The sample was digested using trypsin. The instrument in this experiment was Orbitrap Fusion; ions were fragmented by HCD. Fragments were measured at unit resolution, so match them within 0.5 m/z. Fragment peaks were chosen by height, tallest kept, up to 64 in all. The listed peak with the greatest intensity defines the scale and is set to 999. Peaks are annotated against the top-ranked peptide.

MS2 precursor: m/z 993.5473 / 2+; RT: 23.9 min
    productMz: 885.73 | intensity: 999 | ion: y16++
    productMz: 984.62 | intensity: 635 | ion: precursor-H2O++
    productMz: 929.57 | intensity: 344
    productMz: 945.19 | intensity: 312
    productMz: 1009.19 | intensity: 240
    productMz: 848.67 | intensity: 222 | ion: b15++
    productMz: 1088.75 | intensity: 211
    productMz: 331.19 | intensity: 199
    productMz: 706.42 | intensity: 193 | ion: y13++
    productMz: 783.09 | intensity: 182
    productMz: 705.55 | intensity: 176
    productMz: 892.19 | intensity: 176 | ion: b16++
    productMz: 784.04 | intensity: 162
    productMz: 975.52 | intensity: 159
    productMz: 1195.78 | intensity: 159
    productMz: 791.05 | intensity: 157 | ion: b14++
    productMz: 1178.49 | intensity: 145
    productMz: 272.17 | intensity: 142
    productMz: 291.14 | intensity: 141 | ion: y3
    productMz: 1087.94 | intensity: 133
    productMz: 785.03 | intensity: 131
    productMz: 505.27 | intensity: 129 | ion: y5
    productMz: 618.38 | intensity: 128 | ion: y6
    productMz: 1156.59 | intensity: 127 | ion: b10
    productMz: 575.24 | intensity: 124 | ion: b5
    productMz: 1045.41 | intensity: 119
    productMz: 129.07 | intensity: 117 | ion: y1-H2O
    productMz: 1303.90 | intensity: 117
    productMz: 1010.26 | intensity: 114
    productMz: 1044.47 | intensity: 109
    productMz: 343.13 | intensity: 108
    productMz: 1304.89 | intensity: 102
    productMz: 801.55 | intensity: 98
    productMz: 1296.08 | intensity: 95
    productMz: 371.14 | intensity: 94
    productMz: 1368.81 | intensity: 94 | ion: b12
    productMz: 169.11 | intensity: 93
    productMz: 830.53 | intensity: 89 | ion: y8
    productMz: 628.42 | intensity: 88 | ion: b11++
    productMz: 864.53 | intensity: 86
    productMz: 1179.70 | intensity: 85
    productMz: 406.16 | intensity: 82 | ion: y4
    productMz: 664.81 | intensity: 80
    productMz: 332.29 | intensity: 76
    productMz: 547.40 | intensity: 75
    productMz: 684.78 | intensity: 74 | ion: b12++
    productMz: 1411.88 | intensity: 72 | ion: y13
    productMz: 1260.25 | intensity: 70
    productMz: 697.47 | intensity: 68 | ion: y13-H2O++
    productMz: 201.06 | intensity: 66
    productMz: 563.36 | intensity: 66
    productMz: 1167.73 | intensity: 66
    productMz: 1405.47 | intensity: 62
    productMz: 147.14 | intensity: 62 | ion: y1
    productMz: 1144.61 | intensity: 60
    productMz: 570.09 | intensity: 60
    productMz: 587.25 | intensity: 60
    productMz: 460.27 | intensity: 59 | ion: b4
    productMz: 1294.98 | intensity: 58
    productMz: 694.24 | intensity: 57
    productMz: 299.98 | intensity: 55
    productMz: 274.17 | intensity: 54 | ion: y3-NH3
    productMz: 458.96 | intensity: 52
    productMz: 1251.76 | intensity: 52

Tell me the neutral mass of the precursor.
Mass (neutral) 1985.080 Da, computed as (m/z − 1.00728) × 2.

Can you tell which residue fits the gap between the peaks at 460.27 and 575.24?
The gap amounts to 114.97; the matching residue is aspartate (D) at residue mass 115.03.

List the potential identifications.
TDSRDKPLKDVIIVDSGK
Probability correct: 0.99

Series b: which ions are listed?
b4, b5, b10, b11, b12, b14, b15 and b16.

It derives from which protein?
Peptidyl-prolyl cis-trans isomerase B (Ppib, P24369), residues 187 to 204.